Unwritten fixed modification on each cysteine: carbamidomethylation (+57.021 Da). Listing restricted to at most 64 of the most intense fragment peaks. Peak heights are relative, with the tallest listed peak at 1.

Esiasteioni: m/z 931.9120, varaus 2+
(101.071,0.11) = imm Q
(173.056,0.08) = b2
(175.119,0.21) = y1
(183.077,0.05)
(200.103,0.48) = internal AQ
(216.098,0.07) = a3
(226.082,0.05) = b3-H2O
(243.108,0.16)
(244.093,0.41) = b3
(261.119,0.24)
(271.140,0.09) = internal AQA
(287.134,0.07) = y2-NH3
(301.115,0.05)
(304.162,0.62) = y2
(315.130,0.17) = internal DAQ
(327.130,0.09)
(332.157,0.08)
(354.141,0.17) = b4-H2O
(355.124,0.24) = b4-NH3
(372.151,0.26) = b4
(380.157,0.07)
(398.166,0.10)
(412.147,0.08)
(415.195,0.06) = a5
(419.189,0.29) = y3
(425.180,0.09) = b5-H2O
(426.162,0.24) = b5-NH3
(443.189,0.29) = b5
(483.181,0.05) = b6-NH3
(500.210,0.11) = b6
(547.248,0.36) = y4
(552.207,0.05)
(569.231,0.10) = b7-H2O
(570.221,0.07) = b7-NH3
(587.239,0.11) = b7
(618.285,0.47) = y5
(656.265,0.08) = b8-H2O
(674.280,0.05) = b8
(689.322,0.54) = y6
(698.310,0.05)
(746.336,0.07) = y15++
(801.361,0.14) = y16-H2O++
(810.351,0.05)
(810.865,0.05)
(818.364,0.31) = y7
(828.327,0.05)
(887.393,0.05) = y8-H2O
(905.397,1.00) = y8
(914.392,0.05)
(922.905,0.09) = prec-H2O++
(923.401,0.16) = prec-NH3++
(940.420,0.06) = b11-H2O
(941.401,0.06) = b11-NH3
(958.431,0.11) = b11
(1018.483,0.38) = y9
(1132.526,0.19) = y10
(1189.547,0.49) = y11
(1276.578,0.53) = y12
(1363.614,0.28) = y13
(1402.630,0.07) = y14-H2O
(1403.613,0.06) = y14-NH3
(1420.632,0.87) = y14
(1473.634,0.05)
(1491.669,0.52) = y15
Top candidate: GDAQAGSSGNLSEAAQDER
Estimated probability: 99%
Chemical formula: C71H115N25O34 | Precursor error: +3.0 ppm | Intensity explained: 90% | Protein match: DUF4148 domain-containing protein (BTH_II0374, Q2T8C5) | Position in protein: 81-99 | Species: Burkholderia thailandensis | Stretches of unproven order: G1-D2

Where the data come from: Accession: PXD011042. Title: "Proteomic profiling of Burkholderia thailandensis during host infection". Species listed for the study: Homo sapiens and Burkholderia thailandensis. Sample details: extract: total lysate (input); fraction: gel band 10. Protease: trypsin. Spectra were acquired on Q Exactive.